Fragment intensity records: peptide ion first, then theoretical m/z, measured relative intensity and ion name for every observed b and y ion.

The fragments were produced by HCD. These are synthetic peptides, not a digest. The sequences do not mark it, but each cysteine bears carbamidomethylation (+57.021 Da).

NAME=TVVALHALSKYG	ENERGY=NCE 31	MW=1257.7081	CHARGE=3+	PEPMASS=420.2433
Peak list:
'388.2085': 1.00 [y7++]
'239.1026': 0.75 [y2+]
'529.8033': 0.73 [y10++]
'201.1234': 0.72 [b2+]
'480.2691': 0.44 [y9++]
'638.3508': 0.42 [y6+]
'444.7505': 0.35 [y8++]
'775.4097': 0.27 [y7+]
'692.4090': 0.18 [b7+]
'567.3137': 0.17 [y5+]
'454.2296': 0.16 [y4+]
'367.1976': 0.14 [y3+]
'579.3375': 0.07 [y11++]
'888.4938': 0.07 [y8+]
'959.5309': 0.06 [y9+]
'300.1918': 0.02 [b3+]
'371.2289': 0.02 [b4+]

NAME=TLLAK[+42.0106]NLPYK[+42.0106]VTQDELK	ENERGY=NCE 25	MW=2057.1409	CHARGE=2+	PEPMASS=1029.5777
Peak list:
'1262.6627': 1.00 [y10+]
'796.4927': 0.29 [b7+]
'1489.7897': 0.22 [y12+]
'733.3727': 0.18 [y6+]
'1375.7467': 0.14 [y11+]
'922.5118': 0.11 [y15++]
'683.4086': 0.10 [b6+]
'328.2231': 0.09 [b3+]
'830.4512': 0.09 [y13++]
'832.4411': 0.09 [y7+]
'1659.8953': 0.09 [y13+]
'569.3657': 0.07 [b5+]
'215.1390': 0.06 [b2+]
'504.2664': 0.05 [y4+]
'865.9698': 0.05 [y14++]
'1325.7827': 0.05 [b11+]
'1002.5466': 0.03 [y8+]
'260.1969': 0.02 [y2+]
'389.2395': 0.02 [y3+]
'399.2602': 0.02 [b4+]
'632.3250': 0.02 [y5+]
'1165.6100': 0.02 [y9+]
'1730.9324': 0.02 [y14+]

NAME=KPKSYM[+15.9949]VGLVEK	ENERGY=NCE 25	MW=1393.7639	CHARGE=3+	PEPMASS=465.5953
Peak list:
'633.8417': 1.00 [y11++]
'545.3293': 0.27 [y5+]
'644.3978': 0.15 [y6+]
'147.1128': 0.12 [y1+]
'624.8365': 0.07 [b11++]
'226.1550': 0.06 [b2+]
'510.7810': 0.06 [b9++]
'276.1554': 0.05 [y2+]
'375.2238': 0.05 [y3+]
'376.1940': 0.05 [b6++]
'585.3154': 0.05 [y10++]
'425.7282': 0.04 [b7++]
'488.3079': 0.04 [y4+]
'1041.5286': 0.04 [y9+]
'454.2390': 0.03 [b8++]
'560.3152': 0.03 [b10++]
'322.7025': 0.02 [y6++]
'396.2202': 0.02 [y7++]
'604.3453': 0.02 [b5+]
'751.3807': 0.02 [b6+]
'791.4332': 0.01 [y7+]

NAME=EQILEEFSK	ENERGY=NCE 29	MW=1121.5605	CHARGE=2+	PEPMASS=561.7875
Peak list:
'752.3825': 1.00 [y6+]
'639.2985': 0.70 [y5+]
'865.4666': 0.65 [y7+]
'258.1085': 0.35 [b2+]
'510.2558': 0.33 [y4+]
'381.2133': 0.23 [y3+]
'234.1448': 0.20 [y2+]
'147.1128': 0.06 [y1+]
'371.1925': 0.06 [b3+]
'433.2369': 0.05 [y7++]
'376.6949': 0.04 [y6++]

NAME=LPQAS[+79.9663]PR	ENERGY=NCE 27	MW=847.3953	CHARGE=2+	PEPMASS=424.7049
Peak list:
'368.1629': 1.00 [y6++]
'272.1717': 0.35 [y2+]
'735.3185': 0.09 [y6+]
'510.2072': 0.06 [y4+]
'211.1441': 0.05 [b2+]
'175.1190': 0.02 [y1+]
'439.1701': 0.02 [y3+]
'319.6365': 0.01 [y5++]
'339.2027': 0.01 [b3+]

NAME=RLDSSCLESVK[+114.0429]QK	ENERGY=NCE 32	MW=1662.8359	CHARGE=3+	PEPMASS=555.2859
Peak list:
'719.3141': 1.00 [b6+]
'703.4097': 0.73 [y5+]
'832.4523': 0.58 [y6+]
'517.3093': 0.48 [y3+]
'559.2834': 0.37 [b5+]
'616.3777': 0.20 [y4+]
'961.4407': 0.13 [b8+]
'945.5364': 0.12 [y7+]
'472.2514': 0.11 [b4+]
'275.1714': 0.10 [y2+]
'385.2194': 0.09 [b3+]
'147.1128': 0.07 [y1+]
'1048.4728': 0.06 [b9+]
'280.1454': 0.03 [b5++]
'352.2085': 0.03 [y5++]
'1147.5413': 0.03 [b10+]
'360.1607': 0.02 [b6++]
'416.7027': 0.02 [b7++]
'481.2240': 0.02 [b8++]
'270.1924': 0.01 [b2+]
'308.6925': 0.01 [y4++]
'524.7401': 0.01 [b9++]
'759.3725': 0.01 [b12++]

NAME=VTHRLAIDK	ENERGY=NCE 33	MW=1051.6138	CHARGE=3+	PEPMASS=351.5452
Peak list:
'262.1397': 1.00 [y2+]
'147.1128': 0.91 [y1+]
'426.7561': 0.46 [y7++]
'477.2800': 0.40 [y8++]
'715.4461': 0.21 [y6+]
'375.2238': 0.15 [y3+]
'201.1234': 0.13 [b2+]
'446.2609': 0.10 [y4+]
'559.3450': 0.08 [y5+]
'678.4045': 0.07 [b6+]
'358.2267': 0.06 [y6++]
'304.1874': 0.05 [b5++]
'494.2834': 0.04 [b4+]
'852.5050': 0.04 [y7+]
'339.7059': 0.03 [b6++]
'607.3674': 0.03 [b5+]

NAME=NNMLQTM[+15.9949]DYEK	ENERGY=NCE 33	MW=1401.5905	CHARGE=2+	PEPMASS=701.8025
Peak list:
'229.0931': 1.00 [b2+]
'360.1336': 0.53 [b3+]
'802.3287': 0.33 [y6+]
'1043.4714': 0.32 [y8+]
'930.3873': 0.23 [y7+]
'849.3593': 0.17 [b7+]
'147.1128': 0.16 [y1+]
'439.2187': 0.13 [y3+]
'554.2457': 0.13 [y4+]
'1174.5118': 0.12 [y9+]
'276.1554': 0.08 [y2+]
'473.2177': 0.05 [b4+]

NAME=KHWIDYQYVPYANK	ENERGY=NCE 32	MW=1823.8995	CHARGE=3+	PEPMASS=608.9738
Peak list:
'592.3090': 1.00 [y5+]
'296.6581': 0.18 [y5++]
'332.1928': 0.17 [y3+]
'261.1557': 0.15 [y2+]
'495.2562': 0.12 [y4+]
'691.3774': 0.12 [y6+]
'971.4734': 0.12 [b7+]
'486.2403': 0.11 [b7++]
'854.4407': 0.09 [y7+]
'680.3515': 0.08 [b5+]
'1134.5367': 0.08 [b8+]
'266.1612': 0.07 [b2+]
'843.4148': 0.07 [b6+]
'567.7720': 0.06 [b8++]
'422.2110': 0.05 [b6++]
'452.2405': 0.05 [b3+]
'565.3245': 0.05 [b4+]
'147.1128': 0.04 [y1+]
'340.6794': 0.02 [b5++]
'346.1923': 0.01 [y6++]
'1233.6051': 0.01 [b9+]